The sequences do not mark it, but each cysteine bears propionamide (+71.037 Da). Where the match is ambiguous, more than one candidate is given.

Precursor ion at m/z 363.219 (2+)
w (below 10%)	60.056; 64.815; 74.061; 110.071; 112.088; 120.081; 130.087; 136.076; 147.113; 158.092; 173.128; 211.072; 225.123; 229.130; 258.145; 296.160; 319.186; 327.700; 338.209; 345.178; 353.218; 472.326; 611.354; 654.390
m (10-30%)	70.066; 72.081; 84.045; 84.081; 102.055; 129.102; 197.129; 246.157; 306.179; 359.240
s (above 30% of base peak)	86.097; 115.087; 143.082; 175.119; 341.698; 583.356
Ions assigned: y1 at 175.119 | y2 at 246.157 | y3 at 359.240 | y4 at 472.326 | y5 at 583.356 | y6 at 654.390 | y6++ at 327.700 | b2 at 143.082 | y1-NH3 at 158.092 | y2-NH3 at 229.130 | y6-NH3++ at 319.186 | a2 at 115.087 | int(E[Dehydrated]I-CO) at 197.129 | int(E[Dehydrated]I) at 225.123 | int(AE[Dehydrated]I) at 296.160 | int(E[Dehydrated]IL) at 338.209 | imm. L/I at 86.097 | imm. R-NH3 at 112.088
Call: AAE[Dehydrated]ILAR - 90%
Modified residues: dehydration on E3; Theoretical neutral mass: 724.4232 Da; Matched intensity: 68%; Bonds covered: 6 of 6; Measured neutral mass: 724.423 Da

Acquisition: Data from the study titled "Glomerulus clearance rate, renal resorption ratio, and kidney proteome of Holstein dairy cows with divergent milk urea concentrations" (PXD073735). Taxonomy: Bos taurus. Peptides were produced with trypsin as the protease. Mass spectrometer: Q Exactive HF.